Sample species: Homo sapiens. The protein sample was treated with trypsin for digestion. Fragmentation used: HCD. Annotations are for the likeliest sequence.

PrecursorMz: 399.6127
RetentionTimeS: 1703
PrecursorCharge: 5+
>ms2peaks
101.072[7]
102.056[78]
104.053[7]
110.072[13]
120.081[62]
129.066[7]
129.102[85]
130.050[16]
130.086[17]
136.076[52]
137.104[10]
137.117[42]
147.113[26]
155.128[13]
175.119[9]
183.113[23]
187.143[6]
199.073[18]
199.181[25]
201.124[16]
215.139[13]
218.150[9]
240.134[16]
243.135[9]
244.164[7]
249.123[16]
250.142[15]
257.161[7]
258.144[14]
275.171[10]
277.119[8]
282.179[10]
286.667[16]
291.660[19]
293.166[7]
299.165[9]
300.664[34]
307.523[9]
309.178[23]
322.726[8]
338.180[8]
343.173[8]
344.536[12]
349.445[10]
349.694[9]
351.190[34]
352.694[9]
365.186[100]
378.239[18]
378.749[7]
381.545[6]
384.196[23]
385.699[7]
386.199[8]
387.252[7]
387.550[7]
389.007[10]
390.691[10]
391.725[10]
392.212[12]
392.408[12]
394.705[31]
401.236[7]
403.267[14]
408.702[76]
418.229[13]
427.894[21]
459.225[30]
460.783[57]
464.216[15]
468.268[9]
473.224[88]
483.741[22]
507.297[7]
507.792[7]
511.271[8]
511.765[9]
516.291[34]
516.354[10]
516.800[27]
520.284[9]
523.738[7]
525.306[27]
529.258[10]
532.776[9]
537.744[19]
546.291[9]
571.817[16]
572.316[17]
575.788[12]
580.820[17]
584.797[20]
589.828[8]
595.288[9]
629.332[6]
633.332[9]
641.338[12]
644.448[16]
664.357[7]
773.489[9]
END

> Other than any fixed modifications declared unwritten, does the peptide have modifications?
Negative.

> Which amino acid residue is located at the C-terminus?
Lysine, i.e. K.

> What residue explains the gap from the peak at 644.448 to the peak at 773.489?
The peaks are 129.041 apart, matching glutamate (E) with residue mass 129.043.

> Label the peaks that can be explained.
147.11 -> y1, 275.17 -> y2, 403.27 -> y3, 516.35 -> y4, 644.45 -> y5, 322.73 -> y5(2+), 773.49 -> y6, 387.25 -> y6(2+), 460.78 -> y7(2+), 307.52 -> y7(3+), 525.31 -> y8(2+), 589.83 -> y9(2+), 250.14 -> b4(2+), 300.66 -> b5(2+), 365.19 -> b6(2+), 408.70 -> b7(2+), 473.22 -> b8(2+), 537.74 -> b9(2+), 129.10 -> y1-18, 130.09 -> y1-17, 257.16 -> y2-18, 258.14 -> y2-17, 378.24 -> y6-18(2+), 516.29 -> y8-18(2+), 580.82 -> y9-18(2+), 291.66 -> b5-18(2+), 464.22 -> b8-18(2+), 249.12 -> internal EF-28, 277.12 -> internal EF, 343.17 -> internal RGE, 101.07 -> imm(Q), 102.06 -> imm(E), 120.08 -> imm(F)

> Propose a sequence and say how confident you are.
1. RRGETESEEFEKLKQK	very high, 99%